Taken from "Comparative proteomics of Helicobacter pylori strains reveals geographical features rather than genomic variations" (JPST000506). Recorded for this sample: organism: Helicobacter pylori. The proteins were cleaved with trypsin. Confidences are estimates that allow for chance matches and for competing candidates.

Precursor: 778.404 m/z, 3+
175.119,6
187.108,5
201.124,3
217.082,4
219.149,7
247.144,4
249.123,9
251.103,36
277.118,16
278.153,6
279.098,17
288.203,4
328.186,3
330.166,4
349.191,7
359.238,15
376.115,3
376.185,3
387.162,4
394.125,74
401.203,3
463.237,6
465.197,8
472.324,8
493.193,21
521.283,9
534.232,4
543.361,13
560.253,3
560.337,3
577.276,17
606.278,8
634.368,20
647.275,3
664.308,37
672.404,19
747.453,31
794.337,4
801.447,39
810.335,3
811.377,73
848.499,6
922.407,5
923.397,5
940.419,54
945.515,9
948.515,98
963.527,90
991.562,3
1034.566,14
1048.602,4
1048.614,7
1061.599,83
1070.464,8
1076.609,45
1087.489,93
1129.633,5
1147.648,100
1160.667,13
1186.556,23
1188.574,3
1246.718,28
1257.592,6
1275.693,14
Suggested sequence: GVVHQLITDLAVFEFSNNAMK
Estimated probability: 99%
Modified residues: none | Formula: C105H165N27O31S | Calculated monoisotopic mass: 2332.1886 Da | Intensity explained: 58% | Backbone bonds with an ion: 15 of 20 | Measured neutral mass: 2332.190 Da | Order taken from the database: G1-Q5, M20-K21
Fragment assignments:
| m/z | ion |
|---|---|
| 217.082 | TD internal |
| 219.149 | VF-CO internal |
| 247.144 | VF internal |
| 249.123 | FE-CO internal |
| 277.118 | FE internal |
| 278.153 | y2 |
| 330.166 | ITD internal |
| 349.191 | y3 |
| 376.185 | VFE internal |
| 387.162 | SNNA internal |
| 401.203 | TDLA internal |
| 463.237 | y4 |
| 521.283 | b5 |
| 560.253 | y5-NH3 |
| 577.276 | y5 |
| 634.368 | b6 |
| 664.308 | y6 |
| 747.453 | b7 |
| 811.377 | y7 |
| 848.499 | b8 |
| 922.407 | y8-H2O |
| 923.397 | y8-NH3 |
| 940.419 | y8 |
| 945.515 | b9-H2O |
| 963.527 | b9 |
| 1048.614 | a10 |
| 1070.464 | y9-NH3 |
| 1076.609 | b10 |
| 1087.489 | y9 |
| 1129.633 | b11-H2O |
| 1147.648 | b11 |
| 1186.556 | y10 |
| 1246.718 | b12 |
| 1257.592 | y11 |